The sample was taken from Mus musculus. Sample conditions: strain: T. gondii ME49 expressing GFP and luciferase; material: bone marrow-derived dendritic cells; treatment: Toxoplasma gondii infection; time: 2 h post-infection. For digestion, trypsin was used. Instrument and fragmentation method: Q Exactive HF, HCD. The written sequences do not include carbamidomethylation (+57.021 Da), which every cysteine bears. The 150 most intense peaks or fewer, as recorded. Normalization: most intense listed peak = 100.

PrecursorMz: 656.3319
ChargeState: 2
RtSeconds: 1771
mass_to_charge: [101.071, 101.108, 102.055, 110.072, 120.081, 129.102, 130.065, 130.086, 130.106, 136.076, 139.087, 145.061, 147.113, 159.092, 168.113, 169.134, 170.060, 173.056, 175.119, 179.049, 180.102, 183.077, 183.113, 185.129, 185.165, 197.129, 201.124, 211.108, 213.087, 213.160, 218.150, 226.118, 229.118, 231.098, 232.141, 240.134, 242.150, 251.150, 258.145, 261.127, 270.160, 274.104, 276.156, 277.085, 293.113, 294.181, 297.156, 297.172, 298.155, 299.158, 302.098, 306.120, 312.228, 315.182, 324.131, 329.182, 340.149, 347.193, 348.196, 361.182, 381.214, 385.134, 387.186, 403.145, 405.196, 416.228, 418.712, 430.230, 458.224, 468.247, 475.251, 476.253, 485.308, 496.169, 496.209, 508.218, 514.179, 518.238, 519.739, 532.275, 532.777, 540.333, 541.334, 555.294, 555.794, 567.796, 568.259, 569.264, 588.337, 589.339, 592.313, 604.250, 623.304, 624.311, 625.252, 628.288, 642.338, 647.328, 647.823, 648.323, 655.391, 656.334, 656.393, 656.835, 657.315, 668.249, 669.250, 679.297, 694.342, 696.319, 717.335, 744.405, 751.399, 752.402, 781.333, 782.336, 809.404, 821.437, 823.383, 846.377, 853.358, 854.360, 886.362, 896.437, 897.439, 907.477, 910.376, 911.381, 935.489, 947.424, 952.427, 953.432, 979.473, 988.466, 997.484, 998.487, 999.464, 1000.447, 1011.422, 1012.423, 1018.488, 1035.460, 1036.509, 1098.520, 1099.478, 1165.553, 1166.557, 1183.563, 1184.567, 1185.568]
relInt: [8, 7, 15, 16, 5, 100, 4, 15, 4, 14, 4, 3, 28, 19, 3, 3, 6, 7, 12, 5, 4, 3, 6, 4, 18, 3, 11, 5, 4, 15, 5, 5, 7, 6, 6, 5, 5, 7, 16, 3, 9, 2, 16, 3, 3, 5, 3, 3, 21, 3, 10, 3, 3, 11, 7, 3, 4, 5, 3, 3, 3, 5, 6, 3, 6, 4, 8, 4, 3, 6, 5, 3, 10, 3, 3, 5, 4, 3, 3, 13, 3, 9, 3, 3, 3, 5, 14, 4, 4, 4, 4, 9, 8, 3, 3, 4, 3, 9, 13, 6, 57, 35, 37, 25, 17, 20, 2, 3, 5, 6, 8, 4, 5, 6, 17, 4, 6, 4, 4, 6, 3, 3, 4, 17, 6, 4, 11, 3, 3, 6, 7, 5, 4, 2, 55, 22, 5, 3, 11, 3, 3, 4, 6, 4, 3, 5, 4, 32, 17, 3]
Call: KWTSLQYEEK (prob. 0.99)
Modifications: none
Theoretical neutral mass: 1310.6507 Da
Error: -1.1 ppm
Taxon: Mus musculus
Neutral mass: 1310.649 Da
Peak annotations:
101.071 imm Q
101.108 a1
102.055 imm E
129.102 y1-H2O
130.086 y1-NH3
130.106 y1-H2O 13C
136.076 imm Y
147.113 y1
159.092 imm W
258.145 y2-H2O
276.156 y2
297.172 b2-H2O
298.155 b2-NH3
299.158 b2-NH3 13C
315.182 b2
329.182 internal SLQ
340.149 y5-NH3++
387.186 y3-H2O
405.196 y3
416.228 b3
430.230 internal TSLQ
568.259 y4
569.264 y4 13C
647.328 precursor-H2O++
647.823 precursor-NH3++
648.323 precursor-NH3++ 13C
656.334 precursor++
656.835 precursor++ 13C
679.297 y5-NH3
696.319 y5
744.405 b6
809.404 y6
896.437 y7
897.439 y7 13C
979.473 y8-H2O
997.484 y8
998.487 y8 13C
1036.509 b8
1165.553 b9
1166.557 b9 13C
1183.563 y9
1184.567 y9 13C
1185.568 y9 13C2